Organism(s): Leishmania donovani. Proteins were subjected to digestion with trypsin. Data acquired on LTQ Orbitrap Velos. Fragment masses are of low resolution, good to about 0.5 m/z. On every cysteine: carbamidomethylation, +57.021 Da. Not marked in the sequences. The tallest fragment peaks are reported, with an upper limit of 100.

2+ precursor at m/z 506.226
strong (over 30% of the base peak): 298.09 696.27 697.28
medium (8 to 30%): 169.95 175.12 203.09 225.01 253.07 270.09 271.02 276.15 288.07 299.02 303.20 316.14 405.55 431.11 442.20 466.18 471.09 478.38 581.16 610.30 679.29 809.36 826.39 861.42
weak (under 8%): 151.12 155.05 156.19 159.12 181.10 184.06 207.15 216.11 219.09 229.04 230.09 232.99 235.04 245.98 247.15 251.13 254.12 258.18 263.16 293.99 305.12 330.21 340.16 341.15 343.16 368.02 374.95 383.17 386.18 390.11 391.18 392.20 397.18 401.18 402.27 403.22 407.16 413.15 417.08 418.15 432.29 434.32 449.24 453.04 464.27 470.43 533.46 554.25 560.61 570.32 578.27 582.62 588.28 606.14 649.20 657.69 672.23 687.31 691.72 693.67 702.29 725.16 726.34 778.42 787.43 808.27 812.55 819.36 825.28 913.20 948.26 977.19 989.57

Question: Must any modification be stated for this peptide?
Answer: The answer is no.

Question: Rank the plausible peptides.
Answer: DSIDDYQR, probability 0.99

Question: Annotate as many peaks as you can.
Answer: y1 = 175.12, b2 = 203.09, a3 = 288.07, b3-H2O = 298.09, y2 = 303.20, b3 = 316.14, b4-H2O = 413.15, b4 = 431.11, y3 = 466.18, y4 = 581.16, y5-NH3 = 679.29, y5 = 696.27, y6 = 809.36, b7-H2O = 819.36

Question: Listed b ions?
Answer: b2, b3 and b4.

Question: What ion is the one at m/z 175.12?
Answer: You are looking at y1 at m/z 175.12, which corresponds to the last residue (R), charge 1+.

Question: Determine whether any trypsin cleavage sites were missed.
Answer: No missed sites.